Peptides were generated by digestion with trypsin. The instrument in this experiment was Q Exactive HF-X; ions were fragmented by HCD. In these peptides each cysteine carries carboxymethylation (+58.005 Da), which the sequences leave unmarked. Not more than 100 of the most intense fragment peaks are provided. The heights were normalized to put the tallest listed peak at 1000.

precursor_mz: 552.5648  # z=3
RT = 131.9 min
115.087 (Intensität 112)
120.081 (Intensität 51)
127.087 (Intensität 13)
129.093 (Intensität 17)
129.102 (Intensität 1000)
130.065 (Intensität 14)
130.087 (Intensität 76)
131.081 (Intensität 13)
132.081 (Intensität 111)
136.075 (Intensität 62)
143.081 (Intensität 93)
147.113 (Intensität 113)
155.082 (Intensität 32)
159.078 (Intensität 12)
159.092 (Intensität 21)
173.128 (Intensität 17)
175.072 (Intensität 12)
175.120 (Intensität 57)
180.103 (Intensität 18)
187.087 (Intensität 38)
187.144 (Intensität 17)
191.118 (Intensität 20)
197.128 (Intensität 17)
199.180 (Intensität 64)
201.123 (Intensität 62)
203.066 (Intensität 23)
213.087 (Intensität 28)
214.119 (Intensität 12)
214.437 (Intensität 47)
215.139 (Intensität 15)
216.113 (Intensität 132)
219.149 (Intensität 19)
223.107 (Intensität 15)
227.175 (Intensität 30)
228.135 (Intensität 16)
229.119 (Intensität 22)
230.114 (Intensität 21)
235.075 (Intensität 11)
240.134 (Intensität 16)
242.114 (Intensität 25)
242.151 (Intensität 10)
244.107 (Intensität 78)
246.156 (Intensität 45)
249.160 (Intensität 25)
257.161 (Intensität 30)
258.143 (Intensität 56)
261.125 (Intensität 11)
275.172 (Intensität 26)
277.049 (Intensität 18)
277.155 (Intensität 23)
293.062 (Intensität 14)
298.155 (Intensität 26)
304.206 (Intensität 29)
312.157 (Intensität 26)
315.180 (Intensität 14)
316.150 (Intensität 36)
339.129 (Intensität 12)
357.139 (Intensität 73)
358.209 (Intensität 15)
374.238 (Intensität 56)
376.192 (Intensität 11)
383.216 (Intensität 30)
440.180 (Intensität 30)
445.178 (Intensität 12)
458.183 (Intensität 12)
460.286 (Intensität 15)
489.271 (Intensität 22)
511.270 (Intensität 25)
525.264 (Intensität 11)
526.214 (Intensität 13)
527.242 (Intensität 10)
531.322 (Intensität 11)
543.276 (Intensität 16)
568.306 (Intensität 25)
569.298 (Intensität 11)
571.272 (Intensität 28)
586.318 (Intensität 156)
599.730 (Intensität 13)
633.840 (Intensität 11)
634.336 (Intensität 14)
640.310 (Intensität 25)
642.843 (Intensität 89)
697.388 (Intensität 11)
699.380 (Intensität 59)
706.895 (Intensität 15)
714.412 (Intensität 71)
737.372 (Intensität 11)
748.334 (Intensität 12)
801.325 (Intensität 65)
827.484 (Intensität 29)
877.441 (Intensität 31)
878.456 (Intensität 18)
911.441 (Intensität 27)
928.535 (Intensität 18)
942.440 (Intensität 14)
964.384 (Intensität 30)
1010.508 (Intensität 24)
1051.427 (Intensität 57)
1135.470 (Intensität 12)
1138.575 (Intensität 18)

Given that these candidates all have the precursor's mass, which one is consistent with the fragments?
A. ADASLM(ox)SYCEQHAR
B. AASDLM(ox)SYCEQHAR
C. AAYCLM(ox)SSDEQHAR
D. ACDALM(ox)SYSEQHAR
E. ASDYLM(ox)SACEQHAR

B. Matching the b and y ions to the spectrum gives 10 for A, 12 for B, 6 for C, 5 for D and 7 for E.

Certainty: 0.99
Annotated peaks: 115.09: a2 | 136.08: Imm-Y | 143.08: b2 | 175.12: y1 | 230.11: b3 | 246.16: y2 | 383.22: y3 | 511.27: y4 | 526.21: y8++ | 599.73: y9++ | 640.31: y5 | 801.33: y6 | 964.38: y7 | 1051.43: y8